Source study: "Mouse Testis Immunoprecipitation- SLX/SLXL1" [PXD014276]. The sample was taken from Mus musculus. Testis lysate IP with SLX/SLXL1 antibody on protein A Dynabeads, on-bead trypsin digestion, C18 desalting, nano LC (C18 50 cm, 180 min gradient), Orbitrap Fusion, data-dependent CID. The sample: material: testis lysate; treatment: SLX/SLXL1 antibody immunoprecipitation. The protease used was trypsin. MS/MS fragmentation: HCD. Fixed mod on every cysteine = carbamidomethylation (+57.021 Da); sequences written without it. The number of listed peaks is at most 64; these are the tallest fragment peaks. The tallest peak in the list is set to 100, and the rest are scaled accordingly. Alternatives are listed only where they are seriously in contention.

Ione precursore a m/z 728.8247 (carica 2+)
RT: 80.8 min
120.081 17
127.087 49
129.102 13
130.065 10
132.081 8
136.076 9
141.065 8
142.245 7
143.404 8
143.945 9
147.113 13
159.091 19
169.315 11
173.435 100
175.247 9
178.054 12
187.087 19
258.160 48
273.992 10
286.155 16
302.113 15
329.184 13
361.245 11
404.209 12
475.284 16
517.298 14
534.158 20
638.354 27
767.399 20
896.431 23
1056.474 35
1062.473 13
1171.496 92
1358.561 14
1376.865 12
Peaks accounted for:
m/z 129.102: y1-H2O
m/z 136.076: Y immonium
m/z 147.113: y1
m/z 159.091: W immonium
m/z 258.160: a2
m/z 286.155: b2
m/z 302.113: int WD
m/z 329.184: int NTI
m/z 361.245: y3
m/z 475.284: y4
m/z 638.354: y5
m/z 767.399: y6
m/z 896.431: y7
m/z 1056.474: y8
m/z 1171.496: y9
Candidates, best first:
1. VWDCEEYNTIK (0.99)
Modified residues: only the fixed ones; Chemical formula: C64H93N15O22S; Monoisotopic mass: 1455.6340 Da; Mass error: +0.6 ppm; Cleavages seen: 8 of 10; From protein: Dynein regulatory complex protein 1 (Drc1, Q3USS3); Position in protein: 278-288; Protein's organism: Mus musculus